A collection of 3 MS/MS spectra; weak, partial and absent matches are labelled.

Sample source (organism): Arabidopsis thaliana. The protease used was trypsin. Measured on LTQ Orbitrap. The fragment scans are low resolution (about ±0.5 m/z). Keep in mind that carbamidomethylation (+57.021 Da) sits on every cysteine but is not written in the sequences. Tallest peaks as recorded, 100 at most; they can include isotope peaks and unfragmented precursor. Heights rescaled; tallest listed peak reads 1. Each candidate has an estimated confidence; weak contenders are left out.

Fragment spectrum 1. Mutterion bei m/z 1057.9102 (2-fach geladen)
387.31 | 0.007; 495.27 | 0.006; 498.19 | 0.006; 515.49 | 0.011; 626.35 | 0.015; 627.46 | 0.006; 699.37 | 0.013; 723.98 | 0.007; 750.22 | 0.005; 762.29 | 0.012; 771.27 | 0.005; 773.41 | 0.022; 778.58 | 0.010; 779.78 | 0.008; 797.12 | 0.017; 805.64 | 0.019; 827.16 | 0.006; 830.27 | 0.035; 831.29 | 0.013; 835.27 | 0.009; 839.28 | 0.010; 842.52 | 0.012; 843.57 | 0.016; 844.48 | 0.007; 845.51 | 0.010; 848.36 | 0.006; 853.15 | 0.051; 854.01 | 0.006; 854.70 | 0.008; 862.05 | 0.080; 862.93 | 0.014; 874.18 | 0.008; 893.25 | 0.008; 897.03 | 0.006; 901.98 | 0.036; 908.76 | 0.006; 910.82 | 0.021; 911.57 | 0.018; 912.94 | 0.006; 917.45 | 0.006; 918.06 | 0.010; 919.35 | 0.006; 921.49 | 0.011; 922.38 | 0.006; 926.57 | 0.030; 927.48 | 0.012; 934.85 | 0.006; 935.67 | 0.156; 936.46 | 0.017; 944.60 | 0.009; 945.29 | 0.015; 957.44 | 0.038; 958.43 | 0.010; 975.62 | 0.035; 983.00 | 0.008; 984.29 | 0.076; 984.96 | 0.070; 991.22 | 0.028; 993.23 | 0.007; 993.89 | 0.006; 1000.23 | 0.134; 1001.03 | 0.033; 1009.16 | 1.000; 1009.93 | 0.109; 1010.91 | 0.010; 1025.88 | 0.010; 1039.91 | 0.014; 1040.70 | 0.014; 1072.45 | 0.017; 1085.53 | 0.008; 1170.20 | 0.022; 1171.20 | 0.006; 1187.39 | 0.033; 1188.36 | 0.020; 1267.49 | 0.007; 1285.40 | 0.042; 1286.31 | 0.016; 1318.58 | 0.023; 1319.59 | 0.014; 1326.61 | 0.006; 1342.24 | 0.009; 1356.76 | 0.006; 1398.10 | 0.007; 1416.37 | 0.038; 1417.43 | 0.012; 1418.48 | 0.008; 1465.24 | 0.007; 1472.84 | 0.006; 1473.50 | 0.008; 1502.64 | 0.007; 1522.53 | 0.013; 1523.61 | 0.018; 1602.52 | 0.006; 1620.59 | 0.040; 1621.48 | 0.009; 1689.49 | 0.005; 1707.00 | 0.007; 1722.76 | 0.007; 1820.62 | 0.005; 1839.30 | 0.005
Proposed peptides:
1. KEEKEES[+79.9663]DDDMGFSLFE | 99%
Annotation:
773.41,b6
830.27,y7
831.29,y7 iso1
862.05,b15-98(2+)
910.82,b15(2+)
935.67,b16-98(2+)
957.44,b8-98
958.43,b8-98 iso1
984.29,b16(2+)
1009.16,prec-98(2+)
1170.20,b9
1171.20,b9 iso1
1187.39,b10-98
1188.36,b10-98 iso1
1285.40,b10
1286.31,b10 iso1
1318.58,b11-98
1319.59,b11-98 iso1
1416.37,b11
1417.43,b11 iso1
1522.53,b13-98
1620.59,b13
1621.48,b13 iso1

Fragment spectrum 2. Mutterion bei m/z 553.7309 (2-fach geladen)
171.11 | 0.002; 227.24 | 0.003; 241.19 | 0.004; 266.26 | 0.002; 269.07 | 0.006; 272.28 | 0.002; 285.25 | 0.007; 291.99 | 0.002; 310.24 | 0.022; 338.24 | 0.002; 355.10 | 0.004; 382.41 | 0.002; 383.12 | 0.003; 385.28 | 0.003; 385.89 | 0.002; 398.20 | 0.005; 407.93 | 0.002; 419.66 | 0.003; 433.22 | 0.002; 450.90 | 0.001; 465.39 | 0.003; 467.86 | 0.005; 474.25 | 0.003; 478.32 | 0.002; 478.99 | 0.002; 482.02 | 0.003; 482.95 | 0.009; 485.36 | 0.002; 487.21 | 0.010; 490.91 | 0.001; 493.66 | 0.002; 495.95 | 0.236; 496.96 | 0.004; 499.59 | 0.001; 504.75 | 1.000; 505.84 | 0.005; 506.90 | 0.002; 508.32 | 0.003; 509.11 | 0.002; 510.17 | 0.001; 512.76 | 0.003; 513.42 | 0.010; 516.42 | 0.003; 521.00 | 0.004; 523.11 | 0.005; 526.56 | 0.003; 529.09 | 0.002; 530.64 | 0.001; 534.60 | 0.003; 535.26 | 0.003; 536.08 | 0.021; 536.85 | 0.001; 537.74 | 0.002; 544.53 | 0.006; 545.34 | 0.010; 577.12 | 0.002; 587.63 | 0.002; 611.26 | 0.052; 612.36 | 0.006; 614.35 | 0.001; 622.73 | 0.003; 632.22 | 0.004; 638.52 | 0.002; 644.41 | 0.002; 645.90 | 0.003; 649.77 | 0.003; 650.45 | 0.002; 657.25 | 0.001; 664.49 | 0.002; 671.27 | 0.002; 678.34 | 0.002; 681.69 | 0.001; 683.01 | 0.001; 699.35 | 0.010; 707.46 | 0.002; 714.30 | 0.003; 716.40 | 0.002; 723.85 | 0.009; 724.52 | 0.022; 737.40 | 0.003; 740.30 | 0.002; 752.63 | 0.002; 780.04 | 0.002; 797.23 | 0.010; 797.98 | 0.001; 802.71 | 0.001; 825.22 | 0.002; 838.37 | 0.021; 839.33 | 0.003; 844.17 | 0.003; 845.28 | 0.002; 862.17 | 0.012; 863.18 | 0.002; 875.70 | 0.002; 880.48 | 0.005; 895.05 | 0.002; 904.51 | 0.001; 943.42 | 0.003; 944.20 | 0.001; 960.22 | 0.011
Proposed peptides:
1. S[+79.9663]TNLDWYK | 75%
2. ST[+79.9663]NLDWYK | 20%
Annotation for the first candidate:
310.24,y2
495.95,b4 or y3
504.75,prec-98(2+)
724.52,y5
838.37,y6
839.33,y6 iso1

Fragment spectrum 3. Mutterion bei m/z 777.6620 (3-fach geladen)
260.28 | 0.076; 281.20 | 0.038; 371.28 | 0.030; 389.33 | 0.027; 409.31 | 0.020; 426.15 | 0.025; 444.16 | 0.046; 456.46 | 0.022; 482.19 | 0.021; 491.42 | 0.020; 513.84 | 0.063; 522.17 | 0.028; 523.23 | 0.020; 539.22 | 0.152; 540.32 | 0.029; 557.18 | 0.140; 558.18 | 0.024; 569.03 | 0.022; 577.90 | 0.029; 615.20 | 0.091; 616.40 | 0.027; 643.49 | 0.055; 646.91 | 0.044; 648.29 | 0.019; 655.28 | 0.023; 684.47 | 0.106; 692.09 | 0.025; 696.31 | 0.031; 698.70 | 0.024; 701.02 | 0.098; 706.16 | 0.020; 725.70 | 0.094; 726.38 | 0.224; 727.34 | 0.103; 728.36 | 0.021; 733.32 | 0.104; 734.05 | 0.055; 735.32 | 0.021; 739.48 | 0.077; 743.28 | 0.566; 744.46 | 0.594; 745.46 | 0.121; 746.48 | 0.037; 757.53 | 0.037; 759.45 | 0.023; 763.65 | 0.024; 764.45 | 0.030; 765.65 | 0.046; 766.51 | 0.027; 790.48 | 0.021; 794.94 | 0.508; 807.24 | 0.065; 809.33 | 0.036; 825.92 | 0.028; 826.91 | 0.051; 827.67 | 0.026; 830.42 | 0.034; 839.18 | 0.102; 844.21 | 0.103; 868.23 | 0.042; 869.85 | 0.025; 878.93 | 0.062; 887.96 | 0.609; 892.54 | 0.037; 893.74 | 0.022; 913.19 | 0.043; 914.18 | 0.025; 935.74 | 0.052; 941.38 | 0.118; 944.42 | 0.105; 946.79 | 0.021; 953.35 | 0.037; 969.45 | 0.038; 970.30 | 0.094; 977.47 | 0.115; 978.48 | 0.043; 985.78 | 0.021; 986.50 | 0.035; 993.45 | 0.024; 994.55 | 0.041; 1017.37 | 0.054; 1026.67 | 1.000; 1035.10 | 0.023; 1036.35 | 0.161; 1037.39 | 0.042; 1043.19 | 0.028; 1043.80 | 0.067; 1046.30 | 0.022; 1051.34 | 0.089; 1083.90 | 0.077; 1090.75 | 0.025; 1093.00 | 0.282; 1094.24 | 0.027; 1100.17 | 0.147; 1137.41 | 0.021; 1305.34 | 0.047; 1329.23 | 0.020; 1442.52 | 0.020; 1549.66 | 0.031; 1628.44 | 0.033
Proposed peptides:
1. DNLTLWTSDMQDES[+79.9663]PEEIK | 99%
Annotation:
426.15,b4-18
444.16,b4
539.22,b5-18
540.32,b5-18 iso1
557.18,b5
558.18,b5 iso1
615.20,y5
616.40,y5 iso1
701.02,y11(2+)
743.28,b6
744.46,y12(2+)
794.94,y13(2+)
839.18,y14-98(2+)
844.21,b7
887.96,y14(2+)
944.42,y15(2+)
1036.35,b17(2+)
1046.30,b9
1051.34,y17(2+)
1093.00,b18(2+)
1549.66,b13